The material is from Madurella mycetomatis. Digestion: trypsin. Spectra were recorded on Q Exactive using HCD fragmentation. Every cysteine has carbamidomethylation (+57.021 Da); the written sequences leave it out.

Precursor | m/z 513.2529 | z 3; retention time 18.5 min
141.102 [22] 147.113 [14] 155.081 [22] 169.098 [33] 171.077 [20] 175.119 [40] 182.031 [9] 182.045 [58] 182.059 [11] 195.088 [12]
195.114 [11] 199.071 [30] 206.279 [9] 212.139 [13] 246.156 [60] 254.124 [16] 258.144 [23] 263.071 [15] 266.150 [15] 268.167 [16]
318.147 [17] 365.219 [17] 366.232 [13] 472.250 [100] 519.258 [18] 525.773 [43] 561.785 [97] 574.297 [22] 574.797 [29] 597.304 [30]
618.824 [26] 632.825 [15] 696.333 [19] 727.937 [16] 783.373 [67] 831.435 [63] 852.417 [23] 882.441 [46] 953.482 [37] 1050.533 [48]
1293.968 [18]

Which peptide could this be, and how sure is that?
DM[Oxidation]KPPAVSSHPEAR [99%]

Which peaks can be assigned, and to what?
472.25: y4+
783.37: y7+
246.16: y2+
1050.53: y10+
882.44: y8+
525.77: y10++
175.12: y1+
953.48: y9+
169.10: internal PA
199.07: b2-CH4SO+
574.80: y11++ isotope
258.14: internal AVS
141.10: internal PA-CO
574.30: y11++
696.33: y6+
365.22: internal PPAV
268.17: internal PAV
266.15: internal PPA
263.07: b2+
195.11: internal PP